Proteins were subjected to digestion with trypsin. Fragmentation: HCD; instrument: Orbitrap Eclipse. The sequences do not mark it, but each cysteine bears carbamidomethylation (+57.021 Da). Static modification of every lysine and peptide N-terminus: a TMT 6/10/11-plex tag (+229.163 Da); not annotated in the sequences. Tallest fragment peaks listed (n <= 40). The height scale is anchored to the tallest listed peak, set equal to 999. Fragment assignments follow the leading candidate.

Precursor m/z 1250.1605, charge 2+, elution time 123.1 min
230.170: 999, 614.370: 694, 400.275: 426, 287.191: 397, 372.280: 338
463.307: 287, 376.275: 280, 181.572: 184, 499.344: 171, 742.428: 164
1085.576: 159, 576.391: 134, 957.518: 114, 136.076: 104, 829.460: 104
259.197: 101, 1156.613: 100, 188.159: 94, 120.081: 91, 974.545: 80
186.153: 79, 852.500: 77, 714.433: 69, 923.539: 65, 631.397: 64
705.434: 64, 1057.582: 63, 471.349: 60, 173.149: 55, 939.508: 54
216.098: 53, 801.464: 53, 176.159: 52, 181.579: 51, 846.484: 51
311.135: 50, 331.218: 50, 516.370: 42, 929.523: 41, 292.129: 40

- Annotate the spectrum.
  376.275 -> y1 +K, 463.307 -> y2 +S, 576.391 -> y3 +I, 705.434 -> y4 +E, 852.500 -> y5 +F, 923.539 -> y6 +A, 287.191 -> b1 +G, 400.275 -> b2 +I, 499.344 -> b3 +V, 614.370 -> b4 +D, 742.428 -> b5 +Q, 829.460 -> b6 +S, 957.518 -> b7 +Q, 1085.576 -> b8 +Q, 1156.613 -> b9 +A, 939.508 -> b7-H2O, 259.197 -> a1, 372.280 -> a2, 471.349 -> a3, 714.433 -> a5, 801.464 -> a6, 929.523 -> a7, 1057.582 -> a8, 216.098 -> int QS, 292.129 -> int YQ, 120.081 -> imm F, 136.076 -> imm Y, 230.170 -> intact tag

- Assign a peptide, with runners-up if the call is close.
  GIVDQSQQAYQEAFEISK
Confidence in the match: firm, 99%
Lower-ranked matches: none

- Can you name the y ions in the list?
  y1, y2, y3, y4, y5 and y6.